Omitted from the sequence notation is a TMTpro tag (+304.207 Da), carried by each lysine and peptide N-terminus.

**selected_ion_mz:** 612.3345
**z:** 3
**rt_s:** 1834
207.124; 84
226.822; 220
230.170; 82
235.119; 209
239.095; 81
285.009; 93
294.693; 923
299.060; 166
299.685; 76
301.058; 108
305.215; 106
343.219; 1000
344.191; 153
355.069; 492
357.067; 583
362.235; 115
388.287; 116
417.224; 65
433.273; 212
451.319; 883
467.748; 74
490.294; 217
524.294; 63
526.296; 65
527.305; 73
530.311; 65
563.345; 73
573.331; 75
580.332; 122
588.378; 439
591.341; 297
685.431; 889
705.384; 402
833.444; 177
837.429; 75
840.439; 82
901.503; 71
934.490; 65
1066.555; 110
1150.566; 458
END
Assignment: GAGTNQTTDPHK
Estimated probability: 99%
Mods: only the fixed ones
Formula: C65[13C]14H129N19[15N]4O26
Theoretical neutral mass: 1833.9830 Da
Precursor error: -0.7 ppm
Bonds covered: 10 of 11
Protein: Putative O-antigen ligase WaaL (Bd1674, Q6MMF8)
Protein positions: 405-416
Protein's organism: Bdellovibrio bacteriovorus
Neutral mass: 1833.982 Da
Matched peaks:
  451.32 y1 +K
  588.38 y2 +H
  294.69 y2++
  685.43 y3 +P
  343.22 y3++
  901.50 y5 +TD
  362.24 b1 +G
  433.27 b2 +A
  490.29 b3 +G
  591.34 b4 +T
  705.38 b5 +N
  833.44 b6 +Q
  934.49 b7 +T
  1150.57 b9 +TD
  573.33 b4-H2O
  563.35 a4
  207.12 int. PH-CO
  235.12 int. PH
  305.22 intact tag

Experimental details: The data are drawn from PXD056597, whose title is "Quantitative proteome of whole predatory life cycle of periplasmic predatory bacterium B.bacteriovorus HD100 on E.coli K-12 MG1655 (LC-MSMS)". Species of origin: Bdellovibrio bacteriovorus HD100. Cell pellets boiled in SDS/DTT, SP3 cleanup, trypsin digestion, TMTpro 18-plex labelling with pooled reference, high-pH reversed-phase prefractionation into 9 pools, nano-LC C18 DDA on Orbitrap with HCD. Conditions of this sample: strain: HD100 and K-12 MG1655; material: cell pellet; genotype: wild type; medium: Ca/HEPES buffer. Digest: trypsin. Acquisition was done on Orbitrap Fusion Lumos.